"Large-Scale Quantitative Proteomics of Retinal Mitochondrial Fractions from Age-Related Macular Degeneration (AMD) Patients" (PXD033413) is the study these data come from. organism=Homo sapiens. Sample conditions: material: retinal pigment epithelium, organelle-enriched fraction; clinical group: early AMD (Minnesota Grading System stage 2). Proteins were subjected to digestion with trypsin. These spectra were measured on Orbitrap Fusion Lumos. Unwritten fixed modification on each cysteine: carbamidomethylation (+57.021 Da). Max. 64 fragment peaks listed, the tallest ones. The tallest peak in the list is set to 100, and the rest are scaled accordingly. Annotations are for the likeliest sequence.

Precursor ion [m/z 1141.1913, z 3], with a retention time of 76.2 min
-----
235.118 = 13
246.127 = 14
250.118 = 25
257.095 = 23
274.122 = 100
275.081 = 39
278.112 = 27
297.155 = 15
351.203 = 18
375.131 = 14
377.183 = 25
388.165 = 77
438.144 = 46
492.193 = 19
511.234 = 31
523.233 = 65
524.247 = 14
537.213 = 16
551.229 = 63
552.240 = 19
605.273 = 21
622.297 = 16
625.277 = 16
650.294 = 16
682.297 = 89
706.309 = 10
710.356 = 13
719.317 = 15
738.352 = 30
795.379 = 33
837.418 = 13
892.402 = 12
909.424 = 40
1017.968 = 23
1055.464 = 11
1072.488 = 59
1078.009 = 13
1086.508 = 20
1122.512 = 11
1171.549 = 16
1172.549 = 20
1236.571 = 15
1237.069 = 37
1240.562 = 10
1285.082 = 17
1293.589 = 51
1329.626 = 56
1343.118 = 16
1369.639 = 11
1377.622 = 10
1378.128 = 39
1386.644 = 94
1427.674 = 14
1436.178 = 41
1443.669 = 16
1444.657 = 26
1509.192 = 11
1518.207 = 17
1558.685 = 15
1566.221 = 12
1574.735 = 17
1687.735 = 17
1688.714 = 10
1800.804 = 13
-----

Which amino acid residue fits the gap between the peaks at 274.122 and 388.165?
Observed difference: 114.043. Matching residue: asparagine (N). Residue mass: 114.043.

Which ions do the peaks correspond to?
235.118 int(HP), 246.127 a2, 250.118 int(NY-CO), 274.122 b2, 275.081 int(CN), 278.112 int(NY), 351.203 y3, 377.183 int(NYV), 388.165 b3, 438.144 int(CNY), 511.234 y4, 523.233 a4, 537.213 int(CNYV), 551.229 b4, 625.277 y5, 650.294 b5, 682.297 y6, 719.317 b6-H2O, 795.379 y7, 892.402 y8-NH3, 909.424 y8, 1017.968 y18^2, 1055.464 y9-NH3, 1072.488 y9, 1086.508 y19^2, 1171.549 y10, 1172.549 y21^2, 1236.571 y23^2, 1237.069 y23^2 13C, 1285.082 y24-NH3^2, 1293.589 y24^2, 1329.626 y12, 1343.118 y25^2, 1369.639 b13-H2O, 1378.128 y26-NH3^2, 1386.644 y26^2, 1427.674 y27-NH3^2, 1436.178 y27^2, 1444.657 y13, 1509.192 y28-NH3^2, 1558.685 y14, 1566.221 y29-NH3^2, 1574.735 y29^2, 1687.735 y15, 1800.804 y16

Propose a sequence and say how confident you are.
LCNYVSVNGATAHPHIENDGTVYNIGNCFGK (99%)

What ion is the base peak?
m/z 274.122 is b2: the first 2 residues (LC), charge 1+.

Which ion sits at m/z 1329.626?
Assignment for m/z 1329.626: y12, i.e. the last 12 residues (GTVYNIGNCFGK), charge 1+.